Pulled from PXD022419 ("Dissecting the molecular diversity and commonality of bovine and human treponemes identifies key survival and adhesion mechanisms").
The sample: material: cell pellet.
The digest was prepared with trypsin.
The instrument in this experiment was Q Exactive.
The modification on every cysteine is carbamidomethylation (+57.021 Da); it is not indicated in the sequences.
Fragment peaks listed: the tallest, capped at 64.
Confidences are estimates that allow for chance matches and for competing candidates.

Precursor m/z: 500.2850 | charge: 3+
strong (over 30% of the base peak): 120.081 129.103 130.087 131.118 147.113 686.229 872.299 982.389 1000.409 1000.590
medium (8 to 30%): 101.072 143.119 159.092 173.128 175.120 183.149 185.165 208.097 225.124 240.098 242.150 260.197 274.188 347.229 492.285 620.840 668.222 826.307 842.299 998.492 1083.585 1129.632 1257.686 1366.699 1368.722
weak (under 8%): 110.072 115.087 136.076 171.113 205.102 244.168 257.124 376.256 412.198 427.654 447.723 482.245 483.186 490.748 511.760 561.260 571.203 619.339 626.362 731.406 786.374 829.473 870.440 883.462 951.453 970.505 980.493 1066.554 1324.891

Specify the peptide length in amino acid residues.
14 residues long.

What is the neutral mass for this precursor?
Applying (m/z − 1.00728) × 3 yields 1497.833 Da.

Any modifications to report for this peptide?
No.

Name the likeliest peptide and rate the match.
LQQSGRPLSNASIK, probability 99%

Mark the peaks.
* 129.10 = y1-H2O
* 147.11 = y1
* 130.09 = y1-NH3
* 1257.69 = y12
* 1368.72 = y13-NH3
* 1129.63 = y11
* 225.12 = b2-NH3
* 242.15 = b2
* 620.84 = y12-NH3(2+)
* 260.20 = y2
* 101.07 = imm(Q)
* 347.23 = y3
* 619.34 = y6
* 829.47 = y8